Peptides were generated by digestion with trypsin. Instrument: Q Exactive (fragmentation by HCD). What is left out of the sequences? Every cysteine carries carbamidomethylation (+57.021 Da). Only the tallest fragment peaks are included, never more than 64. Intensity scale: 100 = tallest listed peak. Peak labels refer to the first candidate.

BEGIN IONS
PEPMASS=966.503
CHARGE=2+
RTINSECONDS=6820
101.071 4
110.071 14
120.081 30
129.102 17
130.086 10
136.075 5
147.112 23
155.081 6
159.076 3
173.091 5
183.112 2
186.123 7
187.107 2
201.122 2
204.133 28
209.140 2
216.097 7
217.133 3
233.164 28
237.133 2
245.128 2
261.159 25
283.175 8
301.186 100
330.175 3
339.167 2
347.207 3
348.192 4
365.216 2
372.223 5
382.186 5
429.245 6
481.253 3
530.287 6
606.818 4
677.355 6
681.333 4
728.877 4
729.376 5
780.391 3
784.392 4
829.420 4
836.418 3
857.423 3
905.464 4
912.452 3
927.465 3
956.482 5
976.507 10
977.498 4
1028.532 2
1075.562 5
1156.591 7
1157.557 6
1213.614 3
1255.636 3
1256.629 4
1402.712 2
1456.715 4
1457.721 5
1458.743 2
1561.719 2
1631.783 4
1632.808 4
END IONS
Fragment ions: 147.112 = y1 +K | 204.133 = y2 +G | 301.186 = y3 +P | 372.223 = y4 +A | 429.245 = y5 +G | 530.287 = y6 +T | 677.355 = y7 +F | 905.464 = y9 +EV | 976.507 = y10 +A | 1075.562 = y11 +V | 606.818 = y12(2+) +H | 728.877 = y14(2+) +PF | 836.418 = y16(2+) +SQ | 261.159 = b2 +FL | 348.192 = b3 +S | 857.423 = b7 | 956.482 = b8 +V | 1156.591 = b10 +AE | 1255.636 = b11 +V | 1402.712 = b12 +F | 1631.783 = b15 +TGA | 129.102 = y1-18 | 130.086 = y1-17 | 186.123 = y2-18 | 187.107 = y2-17 | 283.175 = y3-18 | 784.392 = y15-17(2+) | 330.175 = b3-18 | 233.164 = a2 | 155.081 = int PG | 159.076 = int TG | 183.112 = int LS-18 | 201.122 = int LS | 209.140 = int HV-28 | 216.097 = int SQ | 217.133 = int PF-28 | 237.133 = int HV | 245.128 = int PF | 382.186 = int PFH | 481.253 = int PFHV | 681.333 = int PFHVAE | 101.071 = imm. Q | 110.071 = imm. H | 120.081 = imm. F | 729.376 = y14(2+) iso1 | 1256.629 = b11 iso1
Proposed sequence: FLSQPFHVAEVFTGAPGK, probability 99%
Modifications: none
Chemical formula: C92H134N22O24
Calculated mass: 1930.9941 Da
Intensity explained: 87%
Bond coverage: 15 of 17
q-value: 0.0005
Order taken from the database: F1-L2, P5-F6